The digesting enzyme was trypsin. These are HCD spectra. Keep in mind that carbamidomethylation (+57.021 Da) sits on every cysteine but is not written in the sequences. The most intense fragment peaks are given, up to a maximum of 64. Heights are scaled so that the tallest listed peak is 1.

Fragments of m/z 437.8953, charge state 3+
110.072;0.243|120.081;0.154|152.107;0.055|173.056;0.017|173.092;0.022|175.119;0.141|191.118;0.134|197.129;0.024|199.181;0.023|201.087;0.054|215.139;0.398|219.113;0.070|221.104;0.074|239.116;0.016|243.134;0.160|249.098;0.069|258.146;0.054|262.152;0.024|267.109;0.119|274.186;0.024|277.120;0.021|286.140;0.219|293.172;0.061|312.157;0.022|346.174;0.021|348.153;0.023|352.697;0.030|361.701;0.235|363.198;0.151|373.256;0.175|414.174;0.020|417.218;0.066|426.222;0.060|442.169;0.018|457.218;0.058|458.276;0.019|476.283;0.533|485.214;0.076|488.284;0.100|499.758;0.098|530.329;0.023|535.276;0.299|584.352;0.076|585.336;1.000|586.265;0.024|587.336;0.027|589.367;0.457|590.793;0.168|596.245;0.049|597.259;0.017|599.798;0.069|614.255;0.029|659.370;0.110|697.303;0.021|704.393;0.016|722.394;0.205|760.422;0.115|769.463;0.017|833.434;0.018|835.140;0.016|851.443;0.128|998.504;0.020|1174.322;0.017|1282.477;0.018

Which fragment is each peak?
175.12 is y1 +R, 274.19 is y2 +V, 373.26 is y3 +V, 488.28 is y4 +N(+0.98), 585.34 is y5 +P, 293.17 is y5++, 722.39 is y6 +H, 361.70 is y6++, 851.44 is y7 +E, 426.22 is y7++, 998.50 is y8 +F, 499.76 is y8++, 535.28 is y9++ +A, 599.80 is y10++ +E, 243.13 is b2 +LE, 833.43 is y7-H2O, 417.22 is y7-H2O++, 590.79 is y10-H2O++, 215.14 is a2, 173.09 is internal EA-CO, 191.12 is internal AF-CO, 201.09 is internal EA, 219.11 is internal AF, 239.12 is internal EH-CO, 249.10 is internal EH-H2O, 267.11 is internal EH, 277.12 is internal FE, 312.16 is internal PN(+0.98)V, 348.15 is internal EAF, 485.21 is internal AFEH, 110.07 is imm(H), 120.08 is imm(F)

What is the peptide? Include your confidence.
LEAFEHPN(+0.98)VVR
Conf.: 99%